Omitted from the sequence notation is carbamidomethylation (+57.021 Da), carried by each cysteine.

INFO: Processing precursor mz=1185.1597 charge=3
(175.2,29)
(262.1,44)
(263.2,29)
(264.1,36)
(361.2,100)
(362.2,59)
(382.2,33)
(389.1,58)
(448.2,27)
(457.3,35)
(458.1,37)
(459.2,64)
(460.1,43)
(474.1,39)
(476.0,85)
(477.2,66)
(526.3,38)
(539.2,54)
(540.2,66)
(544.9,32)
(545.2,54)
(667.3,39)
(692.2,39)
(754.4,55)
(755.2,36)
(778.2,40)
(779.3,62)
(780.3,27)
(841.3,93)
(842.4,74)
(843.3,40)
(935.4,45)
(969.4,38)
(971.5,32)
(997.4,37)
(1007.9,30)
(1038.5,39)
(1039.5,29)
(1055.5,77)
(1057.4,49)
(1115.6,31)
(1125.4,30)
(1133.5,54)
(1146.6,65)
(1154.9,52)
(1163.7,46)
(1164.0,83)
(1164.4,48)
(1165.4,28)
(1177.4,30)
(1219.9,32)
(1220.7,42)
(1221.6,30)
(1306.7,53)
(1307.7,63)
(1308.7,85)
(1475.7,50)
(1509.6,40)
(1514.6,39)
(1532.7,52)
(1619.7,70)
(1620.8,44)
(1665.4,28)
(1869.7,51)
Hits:
1) (pyro)-QGGYSSQSNYSSPGSSQSYSGPASSYQSSQGGYSR: probable
Mods: cyclisation to pyroglutamate on the N-terminus; Intensity explained: 30%; Cleavages seen: 12 of 34; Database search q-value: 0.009; Protein match: Interleukin enhancer-binding factor 3 (Ilf3, Q9Z1X4); Position in protein: 853-887; Measured neutral mass: 3552.457 Da
Peaks accounted for:
175.2 y1
262.1 y2
539.2 y5
667.3 y6
754.4 y7
841.3 y8
969.4 y9
1306.7 y12
389.1 b4
476.0 b5
778.2 b8
1055.5 b10
458.1 b5-H2O
459.2 b5-NH3
545.2 b6-H2O
1125.4 b11-NH3
1115.6 b23-H2O++
448.2 a5

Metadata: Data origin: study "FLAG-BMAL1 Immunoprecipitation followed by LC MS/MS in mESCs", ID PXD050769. Sample species: Mus musculus. The sample: strain: embryonic stem cells; material: nuclear extract; genotype: FLAG-BMAL1 expressing; treatment: anti-FLAG immunoprecipitation; extract: anti-FLAG pull-down, on-bead tryptic digest. The sample was digested using trypsin. Acquisition: HCD on LTQ Orbitrap. Low-resolution MS/MS; allow 0.5 m/z on fragment masses.